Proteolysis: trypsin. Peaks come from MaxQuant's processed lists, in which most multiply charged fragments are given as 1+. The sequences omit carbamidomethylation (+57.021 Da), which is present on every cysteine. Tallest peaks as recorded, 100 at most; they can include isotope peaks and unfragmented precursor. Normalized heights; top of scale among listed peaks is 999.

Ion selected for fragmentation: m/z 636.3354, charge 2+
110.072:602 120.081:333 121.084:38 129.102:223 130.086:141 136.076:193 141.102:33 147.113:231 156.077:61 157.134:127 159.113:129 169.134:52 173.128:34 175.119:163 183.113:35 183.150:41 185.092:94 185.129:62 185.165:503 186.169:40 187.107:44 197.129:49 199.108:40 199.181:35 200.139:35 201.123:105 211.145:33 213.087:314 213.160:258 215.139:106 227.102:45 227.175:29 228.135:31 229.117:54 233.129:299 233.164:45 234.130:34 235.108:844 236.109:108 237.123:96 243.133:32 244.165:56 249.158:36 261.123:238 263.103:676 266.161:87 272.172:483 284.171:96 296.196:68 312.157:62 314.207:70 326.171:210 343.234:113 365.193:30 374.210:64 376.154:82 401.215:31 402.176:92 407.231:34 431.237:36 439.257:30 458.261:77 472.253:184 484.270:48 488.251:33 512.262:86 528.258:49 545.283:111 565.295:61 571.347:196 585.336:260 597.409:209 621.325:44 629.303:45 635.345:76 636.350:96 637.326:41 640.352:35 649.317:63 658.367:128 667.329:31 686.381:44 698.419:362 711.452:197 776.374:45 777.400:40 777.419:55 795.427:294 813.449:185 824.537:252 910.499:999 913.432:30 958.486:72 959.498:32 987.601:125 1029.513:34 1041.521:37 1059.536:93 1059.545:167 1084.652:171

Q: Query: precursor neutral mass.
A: 1270.656 Da; that is (m/z − 1.00728) times 2.

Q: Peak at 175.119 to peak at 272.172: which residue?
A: Spacing 97.053 -> proline (P), residue mass 97.053.

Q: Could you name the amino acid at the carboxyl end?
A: That is arginine (R).

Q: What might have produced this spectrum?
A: {"DFVPDIIAEPR": 0.99}

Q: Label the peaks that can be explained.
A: y8 910.499, a2 235.108, b2 263.103, y2 272.172, y6 698.419, immonium F 120.081, y5 585.336, int. PDI 326.171, y7 813.449, y4 472.253, y1 175.119, a2 iso1 236.109, int. VPD 312.157, immonium F iso1 121.084, y7++ 407.231, y3 401.215, int. PDII 439.257